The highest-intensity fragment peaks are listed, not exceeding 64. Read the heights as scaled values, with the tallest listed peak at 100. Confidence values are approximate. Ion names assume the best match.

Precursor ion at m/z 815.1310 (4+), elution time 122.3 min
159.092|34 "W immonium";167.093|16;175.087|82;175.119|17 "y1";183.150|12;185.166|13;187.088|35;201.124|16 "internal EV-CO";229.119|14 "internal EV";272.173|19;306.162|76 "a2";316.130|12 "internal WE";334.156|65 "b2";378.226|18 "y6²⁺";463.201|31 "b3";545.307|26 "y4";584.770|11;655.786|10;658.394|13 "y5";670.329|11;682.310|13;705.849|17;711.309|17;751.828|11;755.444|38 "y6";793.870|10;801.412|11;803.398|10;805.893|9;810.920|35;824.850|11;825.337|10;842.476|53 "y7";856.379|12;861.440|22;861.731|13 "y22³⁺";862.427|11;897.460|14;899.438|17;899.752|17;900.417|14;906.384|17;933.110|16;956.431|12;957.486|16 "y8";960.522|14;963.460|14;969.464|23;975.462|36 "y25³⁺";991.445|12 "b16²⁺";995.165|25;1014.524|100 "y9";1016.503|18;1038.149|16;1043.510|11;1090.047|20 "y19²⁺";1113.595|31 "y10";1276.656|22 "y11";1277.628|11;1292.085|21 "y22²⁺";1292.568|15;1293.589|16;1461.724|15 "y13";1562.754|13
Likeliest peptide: FWEVIC[+57.0215]DEHGIDH[+57.0215]TGQYVGDSPLQLER (30%) or FWEVIC[+57.0215]DEH[+57.0215]GIDHTGQYVGDSPLQLER (30%) or something unlisted (40%)
Too few site-determining ions to place the modification firmly.
Neutral mass: 3256.495 Da

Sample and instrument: Source organism: Arabidopsis thaliana. Digestion protease: trypsin.